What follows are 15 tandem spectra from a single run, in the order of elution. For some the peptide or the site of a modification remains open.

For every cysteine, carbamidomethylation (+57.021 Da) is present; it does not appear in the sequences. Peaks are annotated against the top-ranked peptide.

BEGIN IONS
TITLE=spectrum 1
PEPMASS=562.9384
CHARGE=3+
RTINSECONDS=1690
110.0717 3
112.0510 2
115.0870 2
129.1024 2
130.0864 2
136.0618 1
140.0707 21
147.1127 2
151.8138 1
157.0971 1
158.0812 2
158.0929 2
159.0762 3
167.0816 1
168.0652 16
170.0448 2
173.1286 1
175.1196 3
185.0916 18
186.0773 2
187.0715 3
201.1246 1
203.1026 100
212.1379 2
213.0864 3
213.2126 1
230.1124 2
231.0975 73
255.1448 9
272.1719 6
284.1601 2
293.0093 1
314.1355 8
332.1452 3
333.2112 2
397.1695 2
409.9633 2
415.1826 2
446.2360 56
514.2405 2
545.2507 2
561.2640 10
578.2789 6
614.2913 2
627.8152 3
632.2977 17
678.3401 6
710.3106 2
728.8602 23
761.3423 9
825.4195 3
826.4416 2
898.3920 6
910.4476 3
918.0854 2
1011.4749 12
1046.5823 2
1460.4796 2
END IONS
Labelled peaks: imm H (110.07) | SP-CO internal (157.10) | y(1)-NH3 (158.09) | AD-CO internal (159.08) | SP-H2O internal (167.08) | TV-CO internal (173.13) | y(1) (175.12) | SP internal (185.09) | AD internal (187.07) | TV internal (201.12) | a(2) (203.10) | b(2)-H2O (213.09) | b(2) (231.10) | y(2)-NH3 (255.14) | y(2) (272.17) | b(3)-H2O (314.14) | b(3) (332.15) | b(4)-H2O (415.18) | y(4) (446.24) | y(5) (561.26) | y(10)(2+) (578.28) | y(6)-H2O (614.29) | y(11)(2+) (627.82) | y(6) (632.30) | y(12)(2+) (678.34) | y(13)(2+) (728.86) | y(7) (761.34)
Best candidate: TETTVTRHEADSSPR
Certainty: 0.99
Competing matches: none
Monoisotopic mass: 1685.7969 Da | Backbone bonds with an ion: 10 of 14 | Precursor neutral mass: 1685.793 Da

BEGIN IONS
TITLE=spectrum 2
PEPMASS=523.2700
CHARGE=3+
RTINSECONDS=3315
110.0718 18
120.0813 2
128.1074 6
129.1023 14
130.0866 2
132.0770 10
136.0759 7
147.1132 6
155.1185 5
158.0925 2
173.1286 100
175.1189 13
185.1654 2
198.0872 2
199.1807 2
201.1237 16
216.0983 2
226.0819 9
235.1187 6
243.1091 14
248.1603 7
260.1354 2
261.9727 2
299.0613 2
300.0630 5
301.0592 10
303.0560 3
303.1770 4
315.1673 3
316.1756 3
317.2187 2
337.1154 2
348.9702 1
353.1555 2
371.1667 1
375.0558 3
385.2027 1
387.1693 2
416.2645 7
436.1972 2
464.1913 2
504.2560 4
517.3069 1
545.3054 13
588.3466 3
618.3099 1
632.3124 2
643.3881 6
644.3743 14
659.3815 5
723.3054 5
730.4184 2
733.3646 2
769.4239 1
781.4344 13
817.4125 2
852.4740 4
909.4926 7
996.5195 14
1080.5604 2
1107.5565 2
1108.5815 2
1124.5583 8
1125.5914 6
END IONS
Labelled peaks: imm H (110.07) | y(1)-NH3 (158.09) | a(2) (173.13) | y(1) (175.12) | QS-H2O internal (198.09) | b(2) (201.12) | QS internal (216.10) | NQ internal (243.11) | y(2) (303.18) | b(3) (315.17) | SGAH internal (353.16) | NQQ internal (371.17) | y(3) (416.26) | y(4) (545.31) | y(11)-NH3(2+) (618.31) | y(5) (644.37) | y(6) (781.43) | y(7) (852.47) | y(8) (909.49) | y(9) (996.52) | y(10)-NH3 (1107.56)
Best candidate: SINQQSGAHVELQR as its M+1 isotope
Certainty: 0.90
Competing matches: none
Monoisotopic mass: 1565.7910 Da | Backbone bonds with an ion: 11 of 13 | Precursor neutral mass: 1566.788 Da (M+1 peak)

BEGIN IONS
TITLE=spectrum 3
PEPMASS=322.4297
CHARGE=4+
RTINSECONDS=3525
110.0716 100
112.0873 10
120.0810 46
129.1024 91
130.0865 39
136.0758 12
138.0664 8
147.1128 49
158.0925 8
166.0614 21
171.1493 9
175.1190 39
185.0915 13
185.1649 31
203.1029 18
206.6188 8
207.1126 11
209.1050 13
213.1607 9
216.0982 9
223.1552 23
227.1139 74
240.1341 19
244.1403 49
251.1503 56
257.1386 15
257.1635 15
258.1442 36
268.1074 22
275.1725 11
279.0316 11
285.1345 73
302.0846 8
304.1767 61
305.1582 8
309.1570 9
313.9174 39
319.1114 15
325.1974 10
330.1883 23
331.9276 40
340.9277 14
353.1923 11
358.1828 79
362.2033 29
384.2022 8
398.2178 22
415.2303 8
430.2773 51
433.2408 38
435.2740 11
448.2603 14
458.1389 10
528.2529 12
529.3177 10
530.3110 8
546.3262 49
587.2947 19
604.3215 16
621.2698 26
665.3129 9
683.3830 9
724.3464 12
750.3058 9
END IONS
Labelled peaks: imm H (110.07) | imm R-NH3 (112.09) | imm F (120.08) | y(1)-H2O (129.10) | y(1)-NH3 (130.09) | y(1) (147.11) | SQ internal (216.10) | HI-CO internal (223.16) | b(2)-NH3 (227.11) | b(2) (244.14) | HI internal (251.15) | FH-CO internal (257.14) | y(2)-NH3 (258.14) | y(2) (275.17) | FH internal (285.13) | a(3) (330.19) | b(3) (358.18) | y(3) (362.20) | VFH internal (384.20) | FHI internal (398.22) | y(4)-H2O (415.23) | y(4) (433.24) | y(5) (546.33) | b(5)-NH3 (587.29) | b(5) (604.32) | y(6) (683.38) | b(6)-NH3 (724.35)
Best candidate: SRNVFHIASQK
Certainty: 0.99
Competing matches: none
Monoisotopic mass: 1285.6891 Da | Backbone bonds with an ion: 8 of 10 | Precursor neutral mass: 1285.690 Da

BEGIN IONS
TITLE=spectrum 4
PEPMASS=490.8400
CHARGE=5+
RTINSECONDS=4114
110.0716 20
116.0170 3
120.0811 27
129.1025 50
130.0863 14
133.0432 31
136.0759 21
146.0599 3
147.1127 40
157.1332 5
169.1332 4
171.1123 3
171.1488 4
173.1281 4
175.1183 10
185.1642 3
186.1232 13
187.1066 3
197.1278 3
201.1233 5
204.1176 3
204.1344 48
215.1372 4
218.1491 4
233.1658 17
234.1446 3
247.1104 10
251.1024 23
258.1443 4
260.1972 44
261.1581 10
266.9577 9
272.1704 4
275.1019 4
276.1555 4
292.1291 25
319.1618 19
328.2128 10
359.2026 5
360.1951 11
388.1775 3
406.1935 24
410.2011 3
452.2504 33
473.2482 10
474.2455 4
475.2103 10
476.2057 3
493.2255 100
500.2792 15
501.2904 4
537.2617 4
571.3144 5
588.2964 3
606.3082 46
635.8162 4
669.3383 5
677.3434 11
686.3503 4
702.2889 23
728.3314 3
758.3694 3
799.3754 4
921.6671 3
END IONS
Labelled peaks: imm H (110.07) | b(3)-H2O(2+) (120.08) | y(1)-H2O (129.10) | y(1)-NH3 (130.09) | imm C(cam) (133.04) | y(1) (147.11) | IS-CO internal (173.13) | b(2) (186.12) | y(2)-NH3 (187.11) | IS internal (201.12) | y(2) (204.13) | y(3) (319.16) | y(4)-H2O (388.18) | y(4) (406.19) | y(5)-H2O (475.21) | y(5) (493.23) | b(6) (571.31) | y(6)-H2O (588.30) | y(6) (606.31) | b(13)(2+) (635.82) | y(7) (677.34)
Best candidate: KGAEGKPPGHSSHVLCMAISSDGK
Certainty: 0.90
Competing matches: none
Monoisotopic mass: 2449.1842 Da | Backbone bonds with an ion: 10 of 23 | Precursor neutral mass: 2449.164 Da

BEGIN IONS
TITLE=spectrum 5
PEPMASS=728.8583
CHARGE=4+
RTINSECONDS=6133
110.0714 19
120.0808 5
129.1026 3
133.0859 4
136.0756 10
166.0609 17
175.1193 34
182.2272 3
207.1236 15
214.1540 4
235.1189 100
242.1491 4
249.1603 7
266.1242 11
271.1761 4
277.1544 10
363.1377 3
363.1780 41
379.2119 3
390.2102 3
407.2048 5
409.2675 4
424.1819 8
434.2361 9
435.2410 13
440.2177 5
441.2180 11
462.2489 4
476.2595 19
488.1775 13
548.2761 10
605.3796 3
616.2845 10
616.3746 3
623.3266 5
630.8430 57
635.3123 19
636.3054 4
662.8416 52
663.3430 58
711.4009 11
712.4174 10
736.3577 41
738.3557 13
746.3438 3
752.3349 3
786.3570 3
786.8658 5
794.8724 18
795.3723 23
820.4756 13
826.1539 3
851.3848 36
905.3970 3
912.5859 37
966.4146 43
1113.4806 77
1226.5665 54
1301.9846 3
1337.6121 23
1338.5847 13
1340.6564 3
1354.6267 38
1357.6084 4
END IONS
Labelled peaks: imm H (110.07) | imm F (120.08) | y(1) (175.12) | PH-CO internal (207.12) | QL-CO internal (214.15) | PH internal (235.12) | QL internal (242.15) | HQ internal (266.12) | PHQ internal (363.18) | HQL internal (379.21) | y(3) (390.21) | b(3)-NH3 (409.27) | PHQL internal (476.26) | y(5) (548.28) | PHQLF internal (623.33) | y(6) (635.31) | b(12)(2+) (662.84) | b(12)(2+)+i (663.34) | y(7) (736.36) | PHQLFD internal (738.36) | y(13)(2+) (746.34) | y(14)-NH3(2+) (786.36) | y(14)-NH3(2+)+i (786.87) | y(14)(2+) (794.87) | y(14)(2+)+i (795.37) | b(7)-NH3 (820.48) | y(8) (851.38) | y(9) (966.41) | y(10) (1113.48) | y(11) (1226.57) | y(12) (1354.63)
Best candidate: RRIPVSQPGM(ox)ADPHQLFDDTSSAQSR
Certainty: 0.90
Competing matches: none
Monoisotopic mass: 2911.3995 Da | Backbone bonds with an ion: 12 of 25 | Precursor neutral mass: 2911.404 Da

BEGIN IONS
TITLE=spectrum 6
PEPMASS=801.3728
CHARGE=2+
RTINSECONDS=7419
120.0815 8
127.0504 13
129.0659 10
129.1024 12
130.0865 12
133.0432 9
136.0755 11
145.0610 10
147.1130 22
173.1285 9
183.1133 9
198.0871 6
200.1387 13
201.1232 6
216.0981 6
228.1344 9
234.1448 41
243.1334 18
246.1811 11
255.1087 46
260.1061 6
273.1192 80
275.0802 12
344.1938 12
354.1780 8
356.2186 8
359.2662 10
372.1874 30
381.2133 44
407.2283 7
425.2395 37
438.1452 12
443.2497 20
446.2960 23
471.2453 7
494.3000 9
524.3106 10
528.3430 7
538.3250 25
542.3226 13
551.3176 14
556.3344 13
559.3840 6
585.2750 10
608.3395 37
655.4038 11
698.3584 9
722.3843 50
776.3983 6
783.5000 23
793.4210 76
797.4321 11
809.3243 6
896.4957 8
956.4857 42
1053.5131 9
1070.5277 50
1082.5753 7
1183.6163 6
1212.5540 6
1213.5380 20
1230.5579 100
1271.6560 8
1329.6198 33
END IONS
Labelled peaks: imm F (120.08) | b(2)-H2O (127.05) | y(1)-H2O (129.10) | y(1)-NH3 (130.09) | imm C(cam) (133.04) | imm Y (136.08) | b(2) (145.06) | y(1) (147.11) | SQ-H2O internal (198.09) | QV-CO internal (200.14) | SQ internal (216.10) | QV internal (228.13) | y(2) (234.14) | b(3)-H2O (255.11) | VC internal (260.11) | b(3) (273.12) | CN internal (275.08) | a(4) (344.19) | b(4)-H2O (354.18) | b(4) (372.19) | y(3) (381.21) | CNY internal (438.15) | y(4) (494.30) | y(5) (551.32) | y(6) (608.34) | y(7) (722.38) | y(8)-NH3 (776.40) | y(8) (793.42) | b(7) (809.32) | y(9) (956.49) | y(10) (1070.53) | y(11)-H2O (1212.55) | y(11)-NH3 (1213.54) | y(11) (1230.56) | y(12) (1329.62)
Best candidate: GSQVCNYANGGLFSK
Certainty: 0.99
Competing matches: none
Monoisotopic mass: 1600.7304 Da | Backbone bonds with an ion: 13 of 14 | Precursor neutral mass: 1600.731 Da

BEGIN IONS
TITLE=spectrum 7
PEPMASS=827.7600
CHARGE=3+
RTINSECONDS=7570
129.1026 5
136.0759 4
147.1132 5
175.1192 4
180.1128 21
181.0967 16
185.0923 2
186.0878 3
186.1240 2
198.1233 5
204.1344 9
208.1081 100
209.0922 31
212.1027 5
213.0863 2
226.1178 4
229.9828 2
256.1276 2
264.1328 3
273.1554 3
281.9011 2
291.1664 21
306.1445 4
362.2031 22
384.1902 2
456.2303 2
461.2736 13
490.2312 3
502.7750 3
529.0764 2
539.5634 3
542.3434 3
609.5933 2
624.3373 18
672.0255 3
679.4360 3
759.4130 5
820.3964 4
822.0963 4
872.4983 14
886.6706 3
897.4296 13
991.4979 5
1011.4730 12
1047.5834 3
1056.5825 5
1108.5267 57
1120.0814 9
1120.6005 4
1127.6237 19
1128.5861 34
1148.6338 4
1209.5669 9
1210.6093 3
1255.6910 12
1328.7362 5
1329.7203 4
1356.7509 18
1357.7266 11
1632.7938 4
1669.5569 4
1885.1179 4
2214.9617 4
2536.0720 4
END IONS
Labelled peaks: y(1)-H2O (129.10) | imm Y (136.08) | y(1) (147.11) | PS internal (185.09) | y(2)-H2O (186.12) | a(2) (198.12) | y(2) (204.13) | b(2)-H2O (208.11) | b(2)-NH3 (209.09) | PN internal (212.10) | b(2) (226.12) | PSA internal (256.13) | y(3)-H2O (273.16) | y(3) (291.17) | b(3)-NH3 (306.14) | y(4) (362.20) | PSAQ internal (384.19) | y(5) (461.27) | b(5)-NH3 (490.23) | y(6) (624.34) | b(7)-NH3 (759.41) | precursor-NH3(3+) (822.10) | b(8)-NH3 (872.50) | y(9) (897.43) | y(10) (1011.47) | b(10)-NH3 (1056.58) | y(11) (1108.53) | y(22)-NH3(2+) (1120.08) | b(11)-NH3 (1127.62) | y(22)(2+) (1128.59) | y(12) (1209.57) | b(12)-NH3 (1255.69)
Best candidate: QPPPSIRLPSAQTPNGTDYVASGK
Certainty: 0.90
Competing matches: none
Monoisotopic mass: 2480.2660 Da | Backbone bonds with an ion: 11 of 23 | Precursor neutral mass: 2480.258 Da

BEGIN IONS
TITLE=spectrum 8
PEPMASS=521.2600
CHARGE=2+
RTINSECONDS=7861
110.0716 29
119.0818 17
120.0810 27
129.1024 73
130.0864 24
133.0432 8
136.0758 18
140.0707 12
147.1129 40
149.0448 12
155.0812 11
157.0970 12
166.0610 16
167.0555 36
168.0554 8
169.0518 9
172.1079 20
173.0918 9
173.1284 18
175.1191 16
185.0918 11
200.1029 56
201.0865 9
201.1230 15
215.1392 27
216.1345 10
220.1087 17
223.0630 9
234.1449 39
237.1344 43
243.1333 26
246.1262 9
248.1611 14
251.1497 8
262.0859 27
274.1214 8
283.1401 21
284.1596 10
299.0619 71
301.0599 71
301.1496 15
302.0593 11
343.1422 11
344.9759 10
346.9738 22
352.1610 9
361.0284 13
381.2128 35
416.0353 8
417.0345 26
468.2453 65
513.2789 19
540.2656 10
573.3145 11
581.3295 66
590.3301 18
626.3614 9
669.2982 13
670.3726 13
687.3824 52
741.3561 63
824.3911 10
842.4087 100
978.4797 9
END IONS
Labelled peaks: imm F (120.08) | y(1)-H2O (129.10) | y(1)-NH3 (130.09) | imm C(cam) (133.04) | y(1) (147.11) | a(2) (172.11) | b(2) (200.10) | y(2)-H2O (216.13) | y(2) (234.14) | b(3)-H2O (283.14) | b(3) (301.15) | y(3) (381.21) | y(4) (468.25) | y(5) (581.33) | y(6) (741.36) | y(7)-H2O (824.39) | y(7) (842.41)
Best candidate: (carb)-GVTCLSFSK
Certainty: 0.90
Competing matches: none
Monoisotopic mass: 1040.4961 Da | Backbone bonds with an ion: 7 of 8 | Precursor neutral mass: 1040.505 Da

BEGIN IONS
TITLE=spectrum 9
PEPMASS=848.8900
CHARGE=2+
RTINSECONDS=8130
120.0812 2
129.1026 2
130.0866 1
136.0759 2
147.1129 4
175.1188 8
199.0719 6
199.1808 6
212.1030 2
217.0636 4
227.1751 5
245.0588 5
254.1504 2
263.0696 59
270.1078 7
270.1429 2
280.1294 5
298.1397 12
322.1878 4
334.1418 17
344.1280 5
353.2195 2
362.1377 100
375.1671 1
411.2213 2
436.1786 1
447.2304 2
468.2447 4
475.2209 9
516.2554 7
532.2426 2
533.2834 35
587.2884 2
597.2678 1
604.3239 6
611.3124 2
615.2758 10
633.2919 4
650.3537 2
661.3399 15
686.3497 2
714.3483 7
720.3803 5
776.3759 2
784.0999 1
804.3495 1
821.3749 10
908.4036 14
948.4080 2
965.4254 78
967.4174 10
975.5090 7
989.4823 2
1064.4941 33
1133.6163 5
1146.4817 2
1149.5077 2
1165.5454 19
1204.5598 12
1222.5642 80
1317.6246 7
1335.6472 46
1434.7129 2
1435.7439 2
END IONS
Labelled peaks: imm F (120.08) | y(1) (175.12) | b(2)-CH4SO (199.07) | PN internal (212.10) | b(2)-H2O (245.06) | b(2) (263.07) | b(3)-CH4SO (298.14) | y(2) (322.19) | a(3) (334.14) | b(3)-H2O (344.13) | b(3) (362.14) | b(4)-CH4SO (411.22) | a(4) (447.23) | b(5)-CH4SO (468.24) | b(4) (475.22) | y(4)-NH3 (516.26) | b(5) (532.24) | y(4) (533.28) | y(5)-NH3 (587.29) | y(5) (604.32) | b(6)-H2O (615.28) | b(6) (633.29) | y(6) (661.34) | b(7)-H2O (714.35) | y(7)-NH3 (804.35) | y(7) (821.37) | y(8) (908.40) | y(9)-NH3 (948.41) | y(9) (965.43) | y(10) (1064.49) | b(12)-H2O (1146.48) | y(11) (1165.55) | y(12)-H2O (1204.56) | y(12) (1222.56) | y(13)-H2O (1317.62) | y(13) (1335.65) | y(14) (1434.71)
Best candidate: M(ox)DVLGTVGSCGAPNFR
Certainty: 0.99
Competing matches: none
Monoisotopic mass: 1695.7709 Da | Backbone bonds with an ion: 13 of 15 | Precursor neutral mass: 1695.765 Da

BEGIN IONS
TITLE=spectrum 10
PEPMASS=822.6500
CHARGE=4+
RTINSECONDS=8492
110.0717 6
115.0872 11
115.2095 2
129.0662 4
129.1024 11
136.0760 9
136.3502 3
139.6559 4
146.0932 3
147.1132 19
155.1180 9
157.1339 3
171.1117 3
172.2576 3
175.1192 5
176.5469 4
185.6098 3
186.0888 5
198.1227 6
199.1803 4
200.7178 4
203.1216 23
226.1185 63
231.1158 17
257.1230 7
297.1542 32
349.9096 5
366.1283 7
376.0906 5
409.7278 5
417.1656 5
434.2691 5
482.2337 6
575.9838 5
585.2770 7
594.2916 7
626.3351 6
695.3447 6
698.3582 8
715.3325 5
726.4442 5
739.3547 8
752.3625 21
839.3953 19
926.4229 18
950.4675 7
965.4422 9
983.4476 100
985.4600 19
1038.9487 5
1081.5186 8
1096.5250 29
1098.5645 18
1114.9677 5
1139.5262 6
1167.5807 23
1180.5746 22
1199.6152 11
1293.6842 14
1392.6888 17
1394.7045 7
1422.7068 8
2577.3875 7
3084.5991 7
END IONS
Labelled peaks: imm H (110.07) | AG internal (129.07) | y(1)-H2O (129.10) | y(1) (147.11) | LG internal (171.11) | GQ internal (186.09) | QP-CO internal (198.12) | a(2) (203.12) | QP internal (226.12) | b(2) (231.12) | AGQ internal (257.12) | PQA internal (297.15) | ESEA internal (417.17) | y(4) (434.27) | y(5) (594.29) | b(6)-H2O (626.34) | y(6) (695.34) | y(7) (752.36) | y(8) (839.40) | y(9) (926.42) | y(10)-H2O (965.44) | y(10) (983.45) | b(10) (1081.52) | y(11) (1096.53) | y(12) (1167.58) | b(11) (1180.57) | b(12) (1293.68) | y(14) (1392.69) | a(13) (1394.70) | b(13) (1422.71)
Best candidate: VMSNLVEHNGVLESEAGQPQALGSSGTCSSLK as its M+1 isotope
Certainty: 0.90
Competing matches: none
Monoisotopic mass: 3285.5606 Da | Backbone bonds with an ion: 16 of 31 | Precursor neutral mass: 3286.571 Da (M+1 peak)

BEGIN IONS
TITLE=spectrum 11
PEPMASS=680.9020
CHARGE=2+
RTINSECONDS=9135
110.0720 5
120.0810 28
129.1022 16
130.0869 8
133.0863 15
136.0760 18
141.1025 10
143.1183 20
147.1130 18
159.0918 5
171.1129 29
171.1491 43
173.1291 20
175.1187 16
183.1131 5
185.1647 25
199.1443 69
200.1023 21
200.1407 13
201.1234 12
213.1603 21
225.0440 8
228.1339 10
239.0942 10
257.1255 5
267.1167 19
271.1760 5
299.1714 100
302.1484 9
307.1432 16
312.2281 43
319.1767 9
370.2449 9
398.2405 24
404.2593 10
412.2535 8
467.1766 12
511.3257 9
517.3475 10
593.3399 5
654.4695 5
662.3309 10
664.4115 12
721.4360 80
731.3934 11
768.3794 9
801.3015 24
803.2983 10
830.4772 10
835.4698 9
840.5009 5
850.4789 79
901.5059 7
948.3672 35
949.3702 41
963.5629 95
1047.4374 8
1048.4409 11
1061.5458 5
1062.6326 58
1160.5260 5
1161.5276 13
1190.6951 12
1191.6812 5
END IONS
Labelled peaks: imm F (120.08) | y(1)-H2O (129.10) | y(1)-NH3 (130.09) | a(2) (143.12) | y(1) (147.11) | b(2) (171.11) | VL-CO internal (185.16) | AQ internal (200.10) | QV-CO internal (200.14) | VL internal (213.16) | QV internal (228.13) | a(3) (271.18) | b(3) (299.17) | a(4) (370.24) | b(4) (398.24) | y(3) (404.26) | AQVL internal (412.25) | b(5) (511.33) | y(4) (517.35) | y(5) (664.41) | y(6) (721.44) | y(7) (850.48) | y(8) (963.56) | y(9) (1062.63) | y(10) (1190.70)
Best candidate: VAQVLEGFITRK
Certainty: 0.99
Competing matches: none
Monoisotopic mass: 1359.7874 Da | Backbone bonds with an ion: 9 of 11 | Precursor neutral mass: 1359.789 Da

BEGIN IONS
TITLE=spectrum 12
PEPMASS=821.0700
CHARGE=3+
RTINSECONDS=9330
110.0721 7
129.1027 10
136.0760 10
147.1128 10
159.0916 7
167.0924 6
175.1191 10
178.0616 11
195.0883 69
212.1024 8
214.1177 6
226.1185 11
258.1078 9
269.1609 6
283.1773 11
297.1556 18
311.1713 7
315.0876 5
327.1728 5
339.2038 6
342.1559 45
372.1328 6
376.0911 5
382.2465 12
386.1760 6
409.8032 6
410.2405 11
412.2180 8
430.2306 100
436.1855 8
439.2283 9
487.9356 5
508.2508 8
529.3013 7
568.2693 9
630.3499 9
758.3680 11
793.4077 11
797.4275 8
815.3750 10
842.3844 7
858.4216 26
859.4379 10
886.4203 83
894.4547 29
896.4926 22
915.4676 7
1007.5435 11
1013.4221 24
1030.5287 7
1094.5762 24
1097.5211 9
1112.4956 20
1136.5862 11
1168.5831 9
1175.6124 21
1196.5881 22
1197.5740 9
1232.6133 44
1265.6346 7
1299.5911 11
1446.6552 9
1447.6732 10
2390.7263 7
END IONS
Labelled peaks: y(1)-H2O (129.10) | imm Y (136.08) | y(1) (147.11) | imm W (159.09) | y(3)(2+) (167.09) | PGG internal (212.10) | GGV internal (214.12) | GAP internal (226.12) | PGGV internal (311.17) | b(4) (386.18) | y(4)-H2O (412.22) | y(4) (430.23) | y(5) (529.30) | y(6) (630.35) | b(7) (758.37) | y(7) (793.41) | b(8) (815.38) | a(9) (858.42) | b(9) (886.42) | y(8) (894.45) | y(9) (1007.54) | b(12) (1097.52) | y(10) (1136.59) | a(13) (1168.58) | b(13) (1196.59) | y(11) (1265.63)
Best candidate: GRGDWSVGAPGGVQ(deam)EITYTVPADK
Certainty: 0.98
Competing matches: none
Monoisotopic mass: 2460.1921 Da | Backbone bonds with an ion: 15 of 23 | Precursor neutral mass: 2460.188 Da

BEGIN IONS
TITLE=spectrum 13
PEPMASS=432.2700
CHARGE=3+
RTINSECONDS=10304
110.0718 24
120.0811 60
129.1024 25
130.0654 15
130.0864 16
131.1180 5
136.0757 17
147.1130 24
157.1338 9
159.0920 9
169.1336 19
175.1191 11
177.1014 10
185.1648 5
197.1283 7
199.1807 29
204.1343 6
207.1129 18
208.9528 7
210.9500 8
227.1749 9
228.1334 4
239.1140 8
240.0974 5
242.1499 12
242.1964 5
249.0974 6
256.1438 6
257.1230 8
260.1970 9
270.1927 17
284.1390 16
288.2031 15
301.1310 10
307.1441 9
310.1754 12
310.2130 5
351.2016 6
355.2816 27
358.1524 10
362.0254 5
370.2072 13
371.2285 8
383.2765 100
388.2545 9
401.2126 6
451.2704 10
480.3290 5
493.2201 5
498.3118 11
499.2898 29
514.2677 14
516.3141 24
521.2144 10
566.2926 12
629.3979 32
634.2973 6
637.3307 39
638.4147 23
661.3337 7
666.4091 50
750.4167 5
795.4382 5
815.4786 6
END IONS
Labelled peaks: y(1)-H2O (129.10) | y(1)-NH3 (130.09) | y(1) (147.11) | imm W (159.09) | a(2) (242.20) | y(2) (260.20) | b(2) (270.19) | a(3) (355.28) | IQQ internal (370.21) | y(3)-NH3 (371.23) | b(3) (383.28) | y(3) (388.25) | b(4) (480.33) | y(4)-NH3 (499.29) | y(4) (516.31) | y(5) (629.40) | a(5) (638.41) | b(5) (666.41) | y(6) (815.48)
Best candidate: RIIPWIQQLK
Certainty: 0.99
Competing matches: none
Monoisotopic mass: 1293.7921 Da | Backbone bonds with an ion: 8 of 9 | Precursor neutral mass: 1293.788 Da

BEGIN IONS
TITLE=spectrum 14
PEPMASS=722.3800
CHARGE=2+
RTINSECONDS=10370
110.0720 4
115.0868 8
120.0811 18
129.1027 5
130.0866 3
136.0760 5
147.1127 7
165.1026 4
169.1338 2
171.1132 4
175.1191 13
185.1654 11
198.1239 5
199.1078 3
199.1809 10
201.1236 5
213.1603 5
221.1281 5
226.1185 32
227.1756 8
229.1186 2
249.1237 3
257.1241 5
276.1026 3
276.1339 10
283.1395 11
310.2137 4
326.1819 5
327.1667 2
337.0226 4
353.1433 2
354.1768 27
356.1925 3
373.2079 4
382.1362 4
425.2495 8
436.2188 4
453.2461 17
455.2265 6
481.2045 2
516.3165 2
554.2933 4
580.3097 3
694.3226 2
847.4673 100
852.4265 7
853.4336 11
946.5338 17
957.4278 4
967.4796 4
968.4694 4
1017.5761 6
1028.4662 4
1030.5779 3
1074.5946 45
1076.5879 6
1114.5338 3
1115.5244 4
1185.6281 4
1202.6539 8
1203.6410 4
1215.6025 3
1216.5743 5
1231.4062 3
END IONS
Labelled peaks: imm Y (136.08) | y(1) (175.12) | QGA internal (257.12) | PQG internal (283.14) | b(3)-NH3 (353.14) | PQGA internal (354.18) | QGAV internal (356.19) | PQGAV internal (453.25) | b(5)-NH3 (481.20) | y(4) (516.32) | y(7) (847.47) | y(8) (946.53) | y(9) (1017.58) | y(10) (1074.59) | y(11)-NH3 (1185.63) | y(11) (1202.65)
Best candidate: (carb)-TPQGAVPAYLLDR
Certainty: 0.99
Competing matches: none
Monoisotopic mass: 1442.7518 Da | Backbone bonds with an ion: 7 of 12 | Precursor neutral mass: 1442.745 Da

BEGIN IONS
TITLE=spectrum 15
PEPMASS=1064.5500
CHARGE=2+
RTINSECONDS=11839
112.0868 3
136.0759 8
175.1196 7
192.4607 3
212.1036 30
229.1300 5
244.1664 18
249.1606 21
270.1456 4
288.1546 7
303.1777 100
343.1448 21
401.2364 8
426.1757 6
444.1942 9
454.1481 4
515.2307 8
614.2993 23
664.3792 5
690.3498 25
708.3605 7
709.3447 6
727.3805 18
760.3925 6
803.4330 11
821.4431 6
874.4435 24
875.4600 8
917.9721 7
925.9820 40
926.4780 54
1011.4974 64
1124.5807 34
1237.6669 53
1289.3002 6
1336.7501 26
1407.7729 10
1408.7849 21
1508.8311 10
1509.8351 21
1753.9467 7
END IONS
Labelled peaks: imm R-NH3 (112.09) | imm Y (136.08) | y(1) (175.12) | a(2) (249.16) | y(2) (303.18) | y(6) (760.39) | y(7) (874.44) | y(16)-NH3(2+) (917.97) | y(16)(2+) (926.48) | y(8) (1011.50) | y(9) (1124.58) | y(10) (1237.67) | y(11) (1336.75) | y(12) (1407.77) | y(13) (1508.83)
Best candidate: LYPN(deam)MTAVLLHNTQLDQR
Certainty: 0.65
Competing matches: LYPNMTAVLLHNTQLDQR as its M+1 isotope (confidence 0.35)
Precursor neutral mass: 2127.085 Da

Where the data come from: Taxonomy: Homo sapiens. Cleavage enzyme: trypsin. Fragmentation used: HCD.